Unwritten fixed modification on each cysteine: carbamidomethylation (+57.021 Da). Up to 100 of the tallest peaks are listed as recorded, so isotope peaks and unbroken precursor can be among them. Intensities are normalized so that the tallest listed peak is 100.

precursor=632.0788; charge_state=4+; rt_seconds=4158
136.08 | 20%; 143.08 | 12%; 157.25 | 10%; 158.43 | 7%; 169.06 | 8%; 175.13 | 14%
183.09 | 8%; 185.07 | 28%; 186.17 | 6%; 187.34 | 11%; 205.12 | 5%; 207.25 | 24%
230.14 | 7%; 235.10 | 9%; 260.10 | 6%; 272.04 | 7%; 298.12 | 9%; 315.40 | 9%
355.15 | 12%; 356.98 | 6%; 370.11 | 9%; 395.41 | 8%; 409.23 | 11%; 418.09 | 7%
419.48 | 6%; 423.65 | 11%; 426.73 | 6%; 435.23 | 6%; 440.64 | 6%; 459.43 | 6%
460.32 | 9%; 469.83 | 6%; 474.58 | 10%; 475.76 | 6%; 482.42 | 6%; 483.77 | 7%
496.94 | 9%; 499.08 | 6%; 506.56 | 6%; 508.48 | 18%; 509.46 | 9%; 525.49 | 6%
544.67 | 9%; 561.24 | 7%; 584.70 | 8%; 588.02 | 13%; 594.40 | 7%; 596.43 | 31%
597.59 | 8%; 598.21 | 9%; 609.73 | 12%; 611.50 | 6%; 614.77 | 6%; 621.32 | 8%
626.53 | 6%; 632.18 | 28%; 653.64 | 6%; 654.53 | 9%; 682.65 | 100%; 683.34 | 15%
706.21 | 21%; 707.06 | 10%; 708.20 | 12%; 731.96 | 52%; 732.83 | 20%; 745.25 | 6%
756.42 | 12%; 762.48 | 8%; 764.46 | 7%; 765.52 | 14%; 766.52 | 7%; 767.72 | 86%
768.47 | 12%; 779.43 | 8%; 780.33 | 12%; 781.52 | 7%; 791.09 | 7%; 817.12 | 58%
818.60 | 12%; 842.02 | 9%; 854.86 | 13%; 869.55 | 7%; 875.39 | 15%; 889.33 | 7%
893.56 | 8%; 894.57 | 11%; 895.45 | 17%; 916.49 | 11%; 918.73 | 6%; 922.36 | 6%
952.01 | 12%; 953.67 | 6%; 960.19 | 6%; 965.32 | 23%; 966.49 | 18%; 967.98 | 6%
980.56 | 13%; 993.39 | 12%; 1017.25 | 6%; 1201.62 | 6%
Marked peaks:
y1 175.13
y3 409.23
y3(2+) 205.12
y4 508.48
y5 621.32
y10(2+) 596.43
y12(2+) 682.65
y13(2+) 731.96
y14(2+) 767.72
y15(2+) 817.12
y18(2+) 952.01
b2 235.10
b8 780.33
b9 893.56
b9-H2O 875.39
b13-H2O 1201.62
a2 207.25
Imm-Y 136.08
b8 13C 781.52
Candidate: AYATCGGVLVAVGDVERGELVPHR
Assignment confidence: almost certain
PTMs: only the fixed ones
Chemical formula: C109H177N33O34S
Matched intensity: 39%
Bond coverage: 12 of 23
Species: Methylorubrum extorquens
Order not shown by the fragments: A1-Y2, A3-G6, G7-V8, G13-D14, V15-E19, P22-H23

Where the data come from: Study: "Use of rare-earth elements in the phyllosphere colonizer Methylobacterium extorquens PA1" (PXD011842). The sample under study is from Methylorubrum extorquens PA1. Sample details: strain: PA1; material: bacterial cells. Digest: trypsin. Fragmentation: HCD; instrument: Orbitrap Fusion. The fragment scans are low resolution (about ±0.5 m/z).